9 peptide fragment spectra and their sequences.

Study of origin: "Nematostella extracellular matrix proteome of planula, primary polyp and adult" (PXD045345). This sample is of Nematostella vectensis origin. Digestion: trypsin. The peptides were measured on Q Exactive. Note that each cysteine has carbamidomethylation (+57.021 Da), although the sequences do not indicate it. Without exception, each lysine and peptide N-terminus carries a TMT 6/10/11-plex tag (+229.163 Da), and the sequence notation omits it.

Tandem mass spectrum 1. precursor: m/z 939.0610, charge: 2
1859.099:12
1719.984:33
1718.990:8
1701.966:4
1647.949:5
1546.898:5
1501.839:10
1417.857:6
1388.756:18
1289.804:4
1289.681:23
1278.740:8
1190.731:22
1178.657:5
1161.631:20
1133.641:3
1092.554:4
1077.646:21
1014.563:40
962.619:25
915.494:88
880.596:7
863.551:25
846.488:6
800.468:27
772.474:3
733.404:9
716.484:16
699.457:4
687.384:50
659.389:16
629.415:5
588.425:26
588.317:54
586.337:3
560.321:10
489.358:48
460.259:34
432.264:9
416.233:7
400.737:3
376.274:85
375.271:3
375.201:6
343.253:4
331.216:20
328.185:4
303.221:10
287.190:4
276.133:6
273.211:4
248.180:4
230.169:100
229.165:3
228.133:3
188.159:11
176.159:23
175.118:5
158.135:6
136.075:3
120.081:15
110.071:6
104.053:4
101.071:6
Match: TEQVIDVFQVIK - 0.99
Modifications: only the fixed ones
Formula: C81[13C]8H147N17[15N]2O24
Calculated mass: 1876.1075 Da
Measured neutral mass: 1876.107 Da
Stretches of unproven order: none
Assigned peaks: y1 = 376.27, y2 = 489.36, y3 = 588.43, y4 = 716.48, y5 = 863.55, y6 = 962.62, y7 = 1077.65, y8 = 1190.73, y9 = 1289.80, y10 = 1417.86, y11 = 1546.90, b1 = 331.22, b2 = 460.26, b3 = 588.32, b4 = 687.38, b5 = 800.47, b6 = 915.49, b7 = 1014.56, b8 = 1161.63, b9 = 1289.68, b10 = 1388.76, b11 = 1501.84, y4-NH3 = 699.46, a1 = 303.22, a2 = 432.26, a3 = 560.32, a4 = 659.39, a5 = 772.47, a8 = 1133.64, QV internal = 228.13, FQ internal = 276.13, VID internal = 328.19, VFQ internal = 375.20, imm Q = 101.07, imm F = 120.08, cleaved tag = 230.17

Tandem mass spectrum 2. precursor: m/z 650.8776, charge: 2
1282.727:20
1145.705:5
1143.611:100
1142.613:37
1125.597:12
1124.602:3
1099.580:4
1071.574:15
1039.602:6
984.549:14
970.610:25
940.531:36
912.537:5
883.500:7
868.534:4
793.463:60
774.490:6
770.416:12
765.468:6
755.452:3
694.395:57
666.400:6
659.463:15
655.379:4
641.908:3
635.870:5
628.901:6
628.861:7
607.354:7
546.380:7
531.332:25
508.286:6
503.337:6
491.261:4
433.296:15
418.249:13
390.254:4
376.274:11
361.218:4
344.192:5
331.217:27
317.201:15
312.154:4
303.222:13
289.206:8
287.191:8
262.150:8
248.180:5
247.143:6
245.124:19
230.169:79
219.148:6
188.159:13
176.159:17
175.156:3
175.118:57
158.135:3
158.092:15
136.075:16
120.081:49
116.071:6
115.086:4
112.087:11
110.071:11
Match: STLYVFVSR - 0.99
Modifications: only the fixed ones
Formula: C58[13C]4H98N13[15N]O16
Calculated mass: 1299.7390 Da
Taxon: Nematostella vectensis
Measured neutral mass: 1299.741 Da
Stretches of unproven order: none
Assigned peaks: y1 = 175.12, y2 = 262.15, y3 = 361.22, y4 = 508.29, y5 = 607.35, y6 = 770.42, y7 = 883.50, y8 = 984.55, b1 = 317.20, b2 = 418.25, b3 = 531.33, b4 = 694.40, b5 = 793.46, b6 = 940.53, b7 = 1039.60, y1-NH3 = 158.09, y2-NH3 = 245.12, y3-NH3 = 344.19, y4-NH3 = 491.26, a1 = 289.21, a2 = 390.25, a3 = 503.34, a4 = 666.40, a5 = 765.47, a6 = 912.54, VF-CO internal = 219.15, VF internal = 247.14, imm R-NH3 = 112.09, imm F = 120.08, imm Y = 136.08, cleaved tag = 230.17

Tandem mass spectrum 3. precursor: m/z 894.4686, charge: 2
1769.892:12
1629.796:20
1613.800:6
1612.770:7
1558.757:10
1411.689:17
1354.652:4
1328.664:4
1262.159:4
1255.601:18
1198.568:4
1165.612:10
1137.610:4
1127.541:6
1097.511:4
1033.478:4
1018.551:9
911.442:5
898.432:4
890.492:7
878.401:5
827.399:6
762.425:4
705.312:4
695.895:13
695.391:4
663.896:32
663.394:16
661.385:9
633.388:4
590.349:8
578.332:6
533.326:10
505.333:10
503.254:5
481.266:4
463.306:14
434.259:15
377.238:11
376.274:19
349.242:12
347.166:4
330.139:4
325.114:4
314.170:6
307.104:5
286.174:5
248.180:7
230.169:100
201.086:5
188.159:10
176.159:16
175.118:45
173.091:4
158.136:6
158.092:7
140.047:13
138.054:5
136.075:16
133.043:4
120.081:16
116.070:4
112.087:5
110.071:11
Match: FGVGATQAGFYLGDR - 0.99
Modifications: only the fixed ones
Formula: C79[13C]4H123N20[15N]O23
Calculated mass: 1786.9205 Da
Taxon: Nematostella vectensis
Measured neutral mass: 1786.923 Da
Stretches of unproven order: G13-D14
Assigned peaks: y1 = 175.12, y3 = 347.17, y7 = 827.40, y8 = 898.43, y10 = 1127.54, y11 = 1198.57, y12 = 1255.60, y13 = 1354.65, y14 = 1411.69, b1 = 377.24, b2 = 434.26, b3 = 533.33, b4 = 590.35, b5 = 661.39, b6 = 762.43, b7 = 890.49, b9 = 1018.55, b10 = 1165.61, b11 = 1328.66, b14 = 1613.80, y1-NH3 = 158.09, y3-NH3 = 330.14, a1 = 349.24, a3 = 505.33, a5 = 633.39, imm R-NH3 = 112.09, imm F = 120.08, imm Y = 136.08, cleaved tag = 230.17

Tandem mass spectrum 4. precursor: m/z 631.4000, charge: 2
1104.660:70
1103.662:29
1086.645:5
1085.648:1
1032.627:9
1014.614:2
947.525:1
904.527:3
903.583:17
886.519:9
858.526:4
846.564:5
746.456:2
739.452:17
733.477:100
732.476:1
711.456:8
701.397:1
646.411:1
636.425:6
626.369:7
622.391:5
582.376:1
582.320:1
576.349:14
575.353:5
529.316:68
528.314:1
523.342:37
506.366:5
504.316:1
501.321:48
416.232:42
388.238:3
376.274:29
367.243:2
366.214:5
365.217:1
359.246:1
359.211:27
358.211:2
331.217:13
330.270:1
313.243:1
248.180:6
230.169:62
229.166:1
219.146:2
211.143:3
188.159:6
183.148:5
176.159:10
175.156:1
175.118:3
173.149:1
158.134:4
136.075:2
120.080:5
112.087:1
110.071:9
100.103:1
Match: EGLPIFK - 0.99
Modifications: only the fixed ones
Formula: C55[13C]8H102N10[15N]2O14
Calculated mass: 1260.7848 Da
Taxon: Nematostella vectensis
Measured neutral mass: 1260.785 Da
Stretches of unproven order: none
Assigned peaks: y1 = 376.27, y2 = 523.34, y3 = 636.43, y4 = 733.48, y4^2 = 367.24, y5 = 846.56, y6 = 903.58, b1 = 359.21, b2 = 416.23, b3 = 529.32, b4 = 626.37, b5 = 739.45, b6 = 886.52, y1-NH3 = 359.25, a1 = 331.22, a2 = 388.24, a3 = 501.32, a5 = 711.46, a6 = 858.53, p-H2O^2 = 622.39, LP-CO internal = 183.15, LP internal = 211.14, PIF internal = 358.21, imm F = 120.08, cleaved tag = 230.17

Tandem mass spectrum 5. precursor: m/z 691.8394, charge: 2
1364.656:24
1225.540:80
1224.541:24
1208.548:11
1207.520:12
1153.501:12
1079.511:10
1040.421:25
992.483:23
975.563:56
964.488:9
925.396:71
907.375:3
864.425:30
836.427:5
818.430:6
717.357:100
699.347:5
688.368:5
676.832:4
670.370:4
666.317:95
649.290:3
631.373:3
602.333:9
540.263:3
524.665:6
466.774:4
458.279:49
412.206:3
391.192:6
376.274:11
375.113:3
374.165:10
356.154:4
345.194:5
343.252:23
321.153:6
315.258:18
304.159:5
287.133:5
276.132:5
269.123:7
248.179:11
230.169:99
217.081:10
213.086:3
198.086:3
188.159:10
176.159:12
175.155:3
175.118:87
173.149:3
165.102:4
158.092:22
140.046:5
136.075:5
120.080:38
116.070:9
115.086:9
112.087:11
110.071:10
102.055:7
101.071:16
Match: LDGSDFQSER - 0.99
Modifications: only the fixed ones
Formula: C55[13C]4H92N15[15N]O22
Calculated mass: 1381.6677 Da
Taxon: Nematostella vectensis
Measured neutral mass: 1381.664 Da
Stretches of unproven order: G3-S4
Assigned peaks: y1 = 175.12, y2 = 304.16, y3 = 391.19, y5 = 666.32, y8 = 925.40, y9 = 1040.42, b1 = 343.25, b2 = 458.28, b4 = 602.33, b5 = 717.36, b6 = 864.43, b7 = 992.48, b8 = 1079.51, b9 = 1208.55, y1-NH3 = 158.09, y2-NH3 = 287.13, y3-NH3 = 374.17, y5-NH3 = 649.29, b5-H2O = 699.35, a1 = 315.26, a6 = 836.43, a7 = 964.49, SE internal = 217.08, FQ internal = 276.13, DGSD internal = 375.11, imm Q = 101.07, imm E = 102.06, imm R-NH3 = 112.09, imm F = 120.08, cleaved tag = 230.17

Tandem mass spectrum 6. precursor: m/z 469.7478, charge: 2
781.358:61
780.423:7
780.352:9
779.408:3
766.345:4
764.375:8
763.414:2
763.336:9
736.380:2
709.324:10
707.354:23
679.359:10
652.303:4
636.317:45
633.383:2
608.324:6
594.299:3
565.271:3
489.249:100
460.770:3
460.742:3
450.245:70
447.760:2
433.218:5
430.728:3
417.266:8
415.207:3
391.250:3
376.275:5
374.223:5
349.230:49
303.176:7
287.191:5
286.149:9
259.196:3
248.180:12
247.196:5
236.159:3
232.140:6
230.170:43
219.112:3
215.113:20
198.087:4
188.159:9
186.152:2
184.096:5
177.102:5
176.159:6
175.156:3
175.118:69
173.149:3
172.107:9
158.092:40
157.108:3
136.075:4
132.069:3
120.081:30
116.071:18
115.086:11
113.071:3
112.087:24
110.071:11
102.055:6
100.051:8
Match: GSDFAGR - 0.99
Modifications: only the fixed ones
Formula: C37[13C]4H64N11[15N]O13
Calculated mass: 937.4820 Da
Taxon: Nematostella vectensis
Measured neutral mass: 937.481 Da
Stretches of unproven order: none
Assigned peaks: y1 = 175.12, y2 = 232.14, y3 = 303.18, y4 = 450.25, y5 = 565.27, y6 = 652.30, b1 = 287.19, b2 = 374.22, b3 = 489.25, b4 = 636.32, b5 = 707.35, b6 = 764.38, y1-H2O = 157.11, y1-NH3 = 158.09, y2-NH3 = 215.11, y3-NH3 = 286.15, y4-NH3 = 433.22, a1 = 259.20, a4 = 608.32, a5 = 679.36, a6 = 736.38, p-H2O^2 = 460.74, FA internal = 219.11, imm R-NH3 = 112.09, imm F = 120.08, cleaved tag = 230.17

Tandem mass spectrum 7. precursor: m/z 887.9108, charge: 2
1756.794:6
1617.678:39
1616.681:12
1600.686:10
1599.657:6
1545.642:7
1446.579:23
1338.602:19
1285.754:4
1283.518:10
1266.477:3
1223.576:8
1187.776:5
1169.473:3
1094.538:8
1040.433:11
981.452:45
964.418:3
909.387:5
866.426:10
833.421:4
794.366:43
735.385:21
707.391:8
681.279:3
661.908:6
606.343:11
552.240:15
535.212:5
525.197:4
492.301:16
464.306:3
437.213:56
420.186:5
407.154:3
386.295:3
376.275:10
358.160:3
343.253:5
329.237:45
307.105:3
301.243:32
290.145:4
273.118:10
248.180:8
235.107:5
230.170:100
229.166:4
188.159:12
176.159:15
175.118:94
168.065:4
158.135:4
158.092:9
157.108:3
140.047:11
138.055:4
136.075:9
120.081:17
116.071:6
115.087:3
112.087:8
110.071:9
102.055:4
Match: VYNEMDLEDFDR - 0.99
Modifications: only the fixed ones
Formula: C74[13C]4H116N17[15N]O27S
Calculated mass: 1773.8083 Da
Taxon: Nematostella vectensis
Measured neutral mass: 1773.807 Da
Stretches of unproven order: none
Assigned peaks: y1 = 175.12, y2 = 290.15, y3 = 437.21, y4 = 552.24, y5 = 681.28, y6 = 794.37, y7 = 909.39, y8 = 1040.43, y9 = 1169.47, y10 = 1283.52, y11 = 1446.58, b1 = 329.24, b2 = 492.30, b3 = 606.34, b4 = 735.39, b5 = 866.43, b6 = 981.45, b7 = 1094.54, b8 = 1223.58, b9 = 1338.60, b11 = 1600.69, y1-H2O = 157.11, y1-NH3 = 158.09, y2-NH3 = 273.12, y3-NH3 = 420.19, y4-NH3 = 535.21, b6-NH3 = 964.42, a1 = 301.24, a2 = 464.31, a4 = 707.39, DLE internal = 358.16, YNE internal = 407.15, imm E = 102.06, imm R-NH3 = 112.09, imm F = 120.08, imm Y = 136.08, cleaved tag = 230.17

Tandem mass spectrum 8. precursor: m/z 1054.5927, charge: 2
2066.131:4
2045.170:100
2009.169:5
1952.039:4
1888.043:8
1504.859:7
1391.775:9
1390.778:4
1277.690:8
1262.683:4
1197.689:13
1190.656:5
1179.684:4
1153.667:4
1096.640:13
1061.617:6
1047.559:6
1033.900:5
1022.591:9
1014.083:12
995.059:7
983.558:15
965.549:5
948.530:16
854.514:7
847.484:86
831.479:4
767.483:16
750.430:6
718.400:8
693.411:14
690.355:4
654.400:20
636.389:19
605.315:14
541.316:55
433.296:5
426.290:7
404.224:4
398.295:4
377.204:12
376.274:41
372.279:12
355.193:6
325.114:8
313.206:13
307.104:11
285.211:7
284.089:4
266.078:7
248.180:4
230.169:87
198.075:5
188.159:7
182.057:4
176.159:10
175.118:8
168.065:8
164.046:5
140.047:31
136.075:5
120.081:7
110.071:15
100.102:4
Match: M(+15.99)IDILSELTPGGPYK - 0.99
Modifications: oxidation on M1
Formula: C90[13C]8H160N18[15N]2O28S
Calculated mass: 2107.1641 Da
Taxon: Nematostella vectensis
Measured neutral mass: 2107.171 Da
Stretches of unproven order: I2-D3, P13-Y14
Assigned peaks: y1 = 376.27, y3 = 636.39, y4 = 693.41, y5 = 750.43, y6 = 847.48, y7 = 948.53, y8 = 1061.62, y9 = 1190.66, y10 = 1277.69, y11 = 1390.78, b1 = 377.20, b3 = 605.32, b4 = 718.40, b5 = 831.48, b7 = 1047.56, b2-CH4SO = 426.29, b3-CH4SO = 541.32, b4-CH4SO = 654.40, b5-CH4SO = 767.48, b6-CH4SO = 854.51, b7-CH4SO = 983.56, b8-CH4SO = 1096.64, b9-CH4SO = 1197.69, p-CH4SO^2 = 1022.59, imm Y = 136.08, cleaved tag = 230.17

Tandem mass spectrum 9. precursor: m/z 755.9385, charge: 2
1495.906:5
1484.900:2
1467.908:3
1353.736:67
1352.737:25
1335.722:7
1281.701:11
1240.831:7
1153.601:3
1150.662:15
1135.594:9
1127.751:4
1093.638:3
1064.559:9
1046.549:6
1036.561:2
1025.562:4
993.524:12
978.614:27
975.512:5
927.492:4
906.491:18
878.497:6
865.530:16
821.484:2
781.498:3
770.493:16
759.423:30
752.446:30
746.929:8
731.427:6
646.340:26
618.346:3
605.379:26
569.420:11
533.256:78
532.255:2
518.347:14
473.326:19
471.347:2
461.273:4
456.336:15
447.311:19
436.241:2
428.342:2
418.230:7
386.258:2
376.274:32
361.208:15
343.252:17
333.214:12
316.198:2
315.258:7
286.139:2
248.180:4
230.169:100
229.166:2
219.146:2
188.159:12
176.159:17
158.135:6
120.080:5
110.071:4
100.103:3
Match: MGDLLFSAAK - 0.99
Modifications: only the fixed ones
Formula: C63[13C]8H117N13[15N]2O18S
Calculated mass: 1509.8631 Da
Taxon: Nematostella vectensis
Measured neutral mass: 1509.862 Da
Stretches of unproven order: none
Assigned peaks: y1 = 376.27, y2 = 447.31, y3 = 518.35, y4 = 605.38, y5 = 752.45, y6 = 865.53, y7 = 978.61, y8 = 1093.64, y9 = 1150.66, b1 = 361.21, b2 = 418.23, b3 = 533.26, b4 = 646.34, b5 = 759.42, b6 = 906.49, b7 = 993.52, b8 = 1064.56, b9 = 1135.59, b7-H2O = 975.51, b8-H2O = 1046.55, a1 = 333.21, a4 = 618.35, a5 = 731.43, a6 = 878.50, a8 = 1036.56, p-H2O^2 = 746.93, GDL internal = 286.14, LLFS internal = 461.27, imm F = 120.08, cleaved tag = 230.17